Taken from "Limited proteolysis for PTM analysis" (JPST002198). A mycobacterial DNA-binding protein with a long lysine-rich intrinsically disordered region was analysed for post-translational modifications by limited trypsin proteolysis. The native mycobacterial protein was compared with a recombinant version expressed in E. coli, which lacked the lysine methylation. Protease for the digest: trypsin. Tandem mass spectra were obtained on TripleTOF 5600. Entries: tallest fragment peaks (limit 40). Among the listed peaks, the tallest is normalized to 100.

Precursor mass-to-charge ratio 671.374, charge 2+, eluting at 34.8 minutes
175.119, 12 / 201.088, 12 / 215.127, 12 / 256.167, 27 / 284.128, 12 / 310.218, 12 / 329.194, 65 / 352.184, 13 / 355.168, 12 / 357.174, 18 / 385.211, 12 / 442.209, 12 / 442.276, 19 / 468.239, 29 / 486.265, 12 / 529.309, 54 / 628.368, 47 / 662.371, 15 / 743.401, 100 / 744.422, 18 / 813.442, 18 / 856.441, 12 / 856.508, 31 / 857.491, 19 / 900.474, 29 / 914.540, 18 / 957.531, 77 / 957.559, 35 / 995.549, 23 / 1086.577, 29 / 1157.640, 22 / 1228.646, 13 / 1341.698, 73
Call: LAAETIDVSLPGR (prob. 0.99)
Molecular formula: C58H100N16O20 | Matched intensity: 65% | Bond coverage: 10 of 12 | From protein: Phenylalanine--tRNA ligase alpha subunit (pheS, P67037) | Protein positions: 87-99 | Neutral mass: 1340.733 Da | Order not fixed by the main ion series: P11-G12
Assignments:
mz,ion
175.12,y1
329.19,y3
442.28,y4
529.31,y5
628.37,y6
743.40,y7
957.53,y9
1086.58,y10
1228.65,y12
256.17,b3
385.21,b4
486.27,b5
813.44,b8
900.47,b9
468.24,b5-18
995.55,b10-18
662.37,precursor-18^2
201.09,AE internal